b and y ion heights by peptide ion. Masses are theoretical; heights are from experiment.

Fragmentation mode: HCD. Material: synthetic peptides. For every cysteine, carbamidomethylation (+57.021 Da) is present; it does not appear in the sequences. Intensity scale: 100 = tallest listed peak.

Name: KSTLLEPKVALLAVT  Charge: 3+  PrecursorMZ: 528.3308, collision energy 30
(120.066,100) <y1>
(216.134,4) <b2>
(219.134,31) <y2>
(317.182,3) <b3>
(430.266,14) <b4>
(498.808,2) <b9 2+>
(534.327,12) <b10 2+>
(543.350,51) <b5>
(577.363,9) <y11 2+>
(590.869,36) <b11 2+>
(633.905,17) <y12 2+>
(647.411,39) <b12 2+>
(672.393,77) <b6>
(682.929,50) <b13 2+>
(732.463,6) <b14 2+>
(769.445,3) <b7>
(897.540,8) <b8>
(996.609,9) <b9>
(1067.646,10) <b10>
(1180.730,4) <b11>
(1364.851,2) <b13>

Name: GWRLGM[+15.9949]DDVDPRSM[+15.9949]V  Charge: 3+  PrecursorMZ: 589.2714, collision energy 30
(118.086,2) <y1>
(244.108,6) <b2>
(265.122,1) <y2>
(303.157,8) <y5 2+>
(359.179,3) <b6 2+>
(400.209,14) <b3>
(416.692,5) <b7 2+>
(474.206,18) <b8 2+>
(508.255,2) <y4>
(513.293,5) <b4>
(523.740,2) <b9 2+>
(570.315,4) <b5>
(581.253,3) <b10 2+>
(605.308,100) <y5>
(717.350,5) <b6>
(720.334,17) <y6>
(751.346,1) <b13 2+>
(761.853,3) <y13 2+>
(819.403,5) <y7>
(824.864,3) <b14 2+>
(832.377,5) <b7>
(934.430,2) <y8>
(947.404,24) <b8>
(1046.472,2) <b9>
(1049.457,2) <y9>
(1161.499,5) <b10>

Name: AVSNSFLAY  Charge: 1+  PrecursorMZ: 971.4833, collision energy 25
(171.113,7) <b2>
(182.081,2) <y1>
(253.118,8) <y2>
(258.145,5) <b3>
(366.202,8) <y3>
(372.188,15) <b4>
(459.220,50) <b5>
(513.271,16) <y4>
(600.303,6) <y5>
(606.288,84) <b6>
(714.346,6) <y6>
(719.372,100) <b7>
(790.409,87) <b8>
(801.378,13) <y7>

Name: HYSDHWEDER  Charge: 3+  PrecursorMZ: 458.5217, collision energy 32
(175.119,20) <y1>
(301.130,25) <b2>
(304.162,100) <y2>
(320.627,10) <b5 2+>
(367.659,1) <y5 2+>
(388.162,3) <b3>
(413.667,4) <b6 2+>
(419.188,14) <y3>
(436.188,11) <y6 2+>
(478.188,3) <b7 2+>
(493.702,2) <y7 2+>
(503.188,41) <b4>
(535.702,6) <b8 2+>
(537.218,7) <y8 2+>
(548.231,33) <y4>
(618.749,9) <y9 2+>
(640.247,18) <b5>
(734.310,33) <y5>
(871.369,2) <y6>
(986.396,1) <y7>

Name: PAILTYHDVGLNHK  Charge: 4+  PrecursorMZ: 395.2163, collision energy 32
(142.589,3) <y2 2+>
(147.113,63) <y1>
(169.097,100) <b2>
(282.181,65) <b3>
(284.172,23) <y2>
(307.163,4) <y8 3+>
(398.215,28) <y3>
(398.721,4) <b7 2+>
(456.235,36) <b8 2+>
(460.241,43) <y8 2+>
(494.268,6) <y13 3+>
(496.313,5) <b5>
(511.299,6) <y4>
(534.280,6) <b10 2+>
(541.773,10) <y9 2+>
(568.320,36) <y5>
(592.296,17) <y10 2+>
(648.838,13) <y11 2+>
(667.389,14) <y6>
(782.416,27) <y7>
(919.474,12) <y8>
(1082.538,4) <y9>

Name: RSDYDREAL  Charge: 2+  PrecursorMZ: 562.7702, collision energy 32
(132.102,29) <y1>
(203.139,21) <y2>
(244.140,7) <b2>
(332.182,4) <y3>
(359.167,100) <b3>
(397.183,49) <b6 2+>
(461.704,41) <b7 2+>
(488.283,89) <y4>
(497.223,33) <b8 2+>
(522.231,22) <b4>
(603.310,10) <y5>
(637.258,97) <b5>
(766.373,97) <y6>
(881.400,24) <y7>
(968.432,51) <y8>

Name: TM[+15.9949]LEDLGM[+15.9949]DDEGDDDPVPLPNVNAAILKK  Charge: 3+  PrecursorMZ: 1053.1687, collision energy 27
(147.113,4) <y1>
(249.090,45) <b2>
(275.208,5) <y2>
(362.174,14) <b3>
(388.292,7) <y3>
(491.217,12) <b4>
(501.376,5) <y4>
(534.332,100) <y10 2+>
(572.413,3) <y5>
(590.874,6) <y11 2+>
(606.244,13) <b5>
(639.401,90) <y12 2+>
(643.450,3) <y6>
(688.935,3) <y13 2+>
(719.328,13) <b6>
(737.461,12) <y14 2+>
(757.493,11) <y7>
(776.349,3) <b7>
(856.561,6) <y8>
(923.385,3) <b8>
(970.604,5) <y9>
(1003.034,3) <y19 2+>
(1060.547,4) <y20 2+>
(1067.657,71) <y10>
(1118.061,3) <y21 2+>
(1153.439,3) <b10>
(1180.741,5) <y11>
(1191.578,3) <y22 2+>
(1220.089,16) <y23 2+>
(1276.631,5) <y24 2+>
(1277.794,69) <y12>
(1282.481,6) <b11>
(1334.145,4) <y25 2+>
(1455.208,6) <y27 2+>
(1473.915,10) <y14>
(1684.584,11) <b15>
(1880.705,5) <b17>

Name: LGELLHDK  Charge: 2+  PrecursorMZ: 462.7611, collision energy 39
(147.113,23) <y1>
(171.113,33) <b2>
(262.140,37) <y2>
(300.155,45) <b3>
(399.199,100) <y3>
(406.219,1) <y7 2+>
(413.239,5) <b4>
(512.283,28) <y4>
(625.367,18) <y5>
(754.409,8) <y6>
(811.431,43) <y7>

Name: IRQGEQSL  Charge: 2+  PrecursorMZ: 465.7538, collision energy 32
(132.102,47) <y1>
(219.134,47) <y2>
(270.192,16) <b2>
(292.661,11) <b5 2+>
(356.690,6) <b6 2+>
(398.251,7) <b3>
(400.206,10) <b7 2+>
(455.272,13) <b4>
(584.315,100) <b5>
(712.374,70) <b6>
(799.406,30) <b7>
(817.416,10) <y7>

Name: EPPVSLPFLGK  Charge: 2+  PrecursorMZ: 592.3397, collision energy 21
(204.134,8) <y2>
(227.103,5) <b2>
(317.218,3) <y3>
(479.292,100) <y9 2+>
(527.818,5) <y10 2+>
(561.340,52) <y5>
(674.424,16) <y6>
(761.456,29) <y7>
(860.524,4) <y8>
(957.577,25) <y9>

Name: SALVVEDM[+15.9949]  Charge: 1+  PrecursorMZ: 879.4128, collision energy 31
(159.076,6) <b2>
(166.053,20) <y1>
(272.160,100) <b3>
(281.080,53) <y2>
(371.229,84) <b4>
(410.123,13) <y3>
(470.297,18) <b5>
(509.191,26) <y4>
(599.340,3) <b6>
(608.260,4) <y5>
(721.344,2) <y6>